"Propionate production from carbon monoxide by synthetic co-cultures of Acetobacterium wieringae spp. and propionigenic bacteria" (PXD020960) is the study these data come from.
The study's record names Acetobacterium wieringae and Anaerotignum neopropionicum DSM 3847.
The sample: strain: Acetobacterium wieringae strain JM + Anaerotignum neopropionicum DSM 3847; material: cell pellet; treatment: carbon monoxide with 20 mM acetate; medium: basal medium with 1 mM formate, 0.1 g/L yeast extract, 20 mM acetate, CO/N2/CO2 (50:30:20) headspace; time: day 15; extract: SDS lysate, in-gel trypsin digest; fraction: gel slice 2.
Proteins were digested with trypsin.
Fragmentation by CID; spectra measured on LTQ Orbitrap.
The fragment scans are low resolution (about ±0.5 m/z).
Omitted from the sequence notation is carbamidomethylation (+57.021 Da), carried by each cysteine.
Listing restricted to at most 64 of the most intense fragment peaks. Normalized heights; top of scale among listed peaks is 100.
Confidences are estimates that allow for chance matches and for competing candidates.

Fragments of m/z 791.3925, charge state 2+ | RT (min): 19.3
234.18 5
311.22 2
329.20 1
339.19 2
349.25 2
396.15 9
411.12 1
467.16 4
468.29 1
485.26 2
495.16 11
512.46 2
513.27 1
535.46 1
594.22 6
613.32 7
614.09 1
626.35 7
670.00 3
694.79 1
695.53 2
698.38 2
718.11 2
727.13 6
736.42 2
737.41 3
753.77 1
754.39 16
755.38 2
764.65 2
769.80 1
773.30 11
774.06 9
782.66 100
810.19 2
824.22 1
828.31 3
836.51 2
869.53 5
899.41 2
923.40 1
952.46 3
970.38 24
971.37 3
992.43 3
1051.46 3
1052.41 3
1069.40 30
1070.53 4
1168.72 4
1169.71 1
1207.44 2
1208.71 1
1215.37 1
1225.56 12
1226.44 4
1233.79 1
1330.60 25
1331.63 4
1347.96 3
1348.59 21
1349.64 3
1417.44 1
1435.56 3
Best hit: EGGIGVVTDKNYDSK
Probability correct: 0.99
Mods: none
Error: +1.4 ppm
Bonds covered: 13 of 14
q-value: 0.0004
Protein: Membrane lipoprotein TpN38(B) (CLNEO_12610, A0A136WFR7)
Species: Anaerotignum neopropionicum
Measured neutral mass: 1580.770 Da
Order not shown by the fragments: Y12-D13
Peak labels: y(2) 234.18; b(4)-H2O 339.19; b(5)-H2O 396.15; a(6) 485.26; y(4)-NH3 or b(6)-H2O 495.16; b(7)-H2O 594.22; y(11)²⁺ 613.32; y(5) 626.35; y(12)²⁺ 670.00; y(13)²⁺ 698.38; y(14)²⁺ 727.13; y(6)-NH3 737.41; y(6) 754.39; y(6) isotope 755.38; parent-H2O²⁺ 782.66; b(9) 828.31; y(7) 869.53; y(8)-H2O 952.46; y(8) 970.38; y(8) isotope 971.37; y(9)-H2O 1051.46; y(9) 1069.40; b(11) 1070.53; y(10) 1168.72; y(10) isotope 1169.71; y(11) 1225.56; y(11) isotope 1226.44; b(13)-H2O 1330.60; b(13) 1348.59; b(13) isotope 1349.64; b(14) 1435.56